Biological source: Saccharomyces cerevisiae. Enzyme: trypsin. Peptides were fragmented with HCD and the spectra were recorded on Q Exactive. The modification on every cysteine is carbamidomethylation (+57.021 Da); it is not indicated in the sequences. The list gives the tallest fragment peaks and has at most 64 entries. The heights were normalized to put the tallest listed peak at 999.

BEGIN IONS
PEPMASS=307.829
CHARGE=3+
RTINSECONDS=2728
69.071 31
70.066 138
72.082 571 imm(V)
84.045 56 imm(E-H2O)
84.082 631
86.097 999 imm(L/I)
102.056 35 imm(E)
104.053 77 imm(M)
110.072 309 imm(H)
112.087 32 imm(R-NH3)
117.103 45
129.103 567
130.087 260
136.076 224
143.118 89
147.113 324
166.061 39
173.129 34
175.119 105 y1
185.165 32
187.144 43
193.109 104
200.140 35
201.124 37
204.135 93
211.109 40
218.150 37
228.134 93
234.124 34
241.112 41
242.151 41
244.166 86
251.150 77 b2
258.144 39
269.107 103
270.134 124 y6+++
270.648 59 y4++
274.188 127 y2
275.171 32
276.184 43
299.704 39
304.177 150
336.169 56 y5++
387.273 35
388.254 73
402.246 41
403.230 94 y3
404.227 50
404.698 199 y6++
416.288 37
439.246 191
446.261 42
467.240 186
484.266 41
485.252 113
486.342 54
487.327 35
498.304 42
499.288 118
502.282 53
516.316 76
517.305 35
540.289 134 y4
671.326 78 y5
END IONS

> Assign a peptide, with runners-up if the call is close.
- LHMHEVR (99%)